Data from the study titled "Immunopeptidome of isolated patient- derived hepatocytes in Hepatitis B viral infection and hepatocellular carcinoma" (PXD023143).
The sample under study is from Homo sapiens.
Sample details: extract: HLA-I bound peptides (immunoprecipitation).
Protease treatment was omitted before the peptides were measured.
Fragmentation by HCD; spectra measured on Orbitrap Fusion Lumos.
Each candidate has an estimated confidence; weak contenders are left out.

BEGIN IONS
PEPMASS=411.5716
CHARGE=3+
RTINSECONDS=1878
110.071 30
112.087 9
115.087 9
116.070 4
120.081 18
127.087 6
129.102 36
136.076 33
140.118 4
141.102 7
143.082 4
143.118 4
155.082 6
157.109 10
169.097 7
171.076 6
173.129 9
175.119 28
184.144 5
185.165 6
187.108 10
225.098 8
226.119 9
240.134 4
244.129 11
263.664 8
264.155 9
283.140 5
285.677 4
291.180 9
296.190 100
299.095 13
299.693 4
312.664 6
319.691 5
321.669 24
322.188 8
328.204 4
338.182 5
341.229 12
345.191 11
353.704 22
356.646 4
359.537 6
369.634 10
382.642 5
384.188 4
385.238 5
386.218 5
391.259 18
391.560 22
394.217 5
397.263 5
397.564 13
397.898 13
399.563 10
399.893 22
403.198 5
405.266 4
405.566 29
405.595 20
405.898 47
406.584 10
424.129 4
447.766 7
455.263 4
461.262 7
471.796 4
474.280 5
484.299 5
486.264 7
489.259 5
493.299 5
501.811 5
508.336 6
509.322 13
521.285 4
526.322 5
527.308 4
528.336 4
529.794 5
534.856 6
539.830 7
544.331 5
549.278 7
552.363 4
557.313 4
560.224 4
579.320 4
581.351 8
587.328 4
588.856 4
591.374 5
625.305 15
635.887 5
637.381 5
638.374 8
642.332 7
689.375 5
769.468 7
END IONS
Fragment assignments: 175.12 [y1] | 322.19 [y2] | 591.37 [y4] | 296.19 [y4(2+)] | 353.70 [y5(2+)] | 359.54 [y8(3+)] | 527.31 [b4] | 264.16 [b4(2+)] | 642.33 [b5] | 321.67 [b5(2+)] | 529.79 [b8(2+)] | 157.11 [y1-H2O] | 461.26 [y3-NH3] | 689.38 [y5-NH3] | 345.19 [y5-NH3(2+)] | 120.08 [b2-NH3(2+)] | 625.31 [b5-NH3] | 312.66 [b5-H2O(2+)] | 521.29 [b8-NH3(2+)] | 405.57 [parent-H2O(3+)] | 405.90 [parent-NH3(3+)] | 112.09 [immonium R-NH3]
ID: RVRDDLRFR (prob. 0.99)
Modifications: none | Molecular formula: C52H89N21O14 | Mass error: +2.6 ppm | Matched intensity: 38% | Bond coverage: 5 of 8 | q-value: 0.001 | Species: Homo sapiens